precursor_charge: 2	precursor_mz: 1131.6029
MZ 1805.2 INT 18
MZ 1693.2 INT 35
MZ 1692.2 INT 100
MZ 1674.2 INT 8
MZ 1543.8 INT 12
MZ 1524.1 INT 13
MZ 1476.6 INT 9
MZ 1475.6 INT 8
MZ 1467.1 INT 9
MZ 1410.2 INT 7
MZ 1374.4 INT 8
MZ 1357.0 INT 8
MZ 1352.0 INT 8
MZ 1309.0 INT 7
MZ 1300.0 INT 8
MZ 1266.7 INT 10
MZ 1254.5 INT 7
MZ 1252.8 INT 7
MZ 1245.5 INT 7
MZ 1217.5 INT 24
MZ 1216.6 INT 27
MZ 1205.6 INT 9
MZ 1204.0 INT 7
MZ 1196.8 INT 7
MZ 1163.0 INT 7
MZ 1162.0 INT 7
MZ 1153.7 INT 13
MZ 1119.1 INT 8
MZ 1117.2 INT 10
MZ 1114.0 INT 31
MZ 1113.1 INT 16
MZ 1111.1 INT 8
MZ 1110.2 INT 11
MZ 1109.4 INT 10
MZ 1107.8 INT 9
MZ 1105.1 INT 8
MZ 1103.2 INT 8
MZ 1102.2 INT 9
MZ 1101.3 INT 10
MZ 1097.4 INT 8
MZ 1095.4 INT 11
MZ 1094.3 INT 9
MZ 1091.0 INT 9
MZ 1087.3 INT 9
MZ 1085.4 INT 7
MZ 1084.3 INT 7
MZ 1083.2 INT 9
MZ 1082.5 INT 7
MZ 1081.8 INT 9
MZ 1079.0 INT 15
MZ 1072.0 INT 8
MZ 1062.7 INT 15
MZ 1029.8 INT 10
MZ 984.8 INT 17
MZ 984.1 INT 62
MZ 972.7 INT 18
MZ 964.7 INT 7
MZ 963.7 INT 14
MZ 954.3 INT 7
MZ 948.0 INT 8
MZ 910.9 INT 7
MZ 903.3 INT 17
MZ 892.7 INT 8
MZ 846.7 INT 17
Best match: ATSVVLPAGGTFVVANSLTESNK
Chance of being right: 0.90
Lower-ranked matches: none close
Modifications: none
Monoisotopic mass: 2261.1903 Da
Precursor error: +0.4 ppm
Bonds covered: 8 of 22
Precursor neutral mass: 2261.191 Da
Stretches of unproven order: A1-V5, P7-A8, G9-T11, N16-K23
Peaks accounted for:
- y8, 892.7
- y9, 963.7
- y10, 1062.7
- y11, 1162.0
- y12, 1309.0
- y15, 1524.1
- y17, 1692.2
- y17++, 846.7
- y18, 1805.2
- y18++, 903.3
- b14, 1300.0
- y14 or b16-H2O, 1467.1
- y9 M+1, 964.7
- y17 M+1, 1693.2

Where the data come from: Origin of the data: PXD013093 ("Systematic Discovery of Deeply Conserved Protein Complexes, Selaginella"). Sample from Selaginella moellendorffii. Sample conditions: run type: fraction series; material: green tissue; extract: native protein extract, size exclusion chromatography; fraction: SEC fraction 23. Digested with trypsin. MS used: Orbitrap Fusion Lumos. The fragment scans are low resolution (about ±0.5 m/z).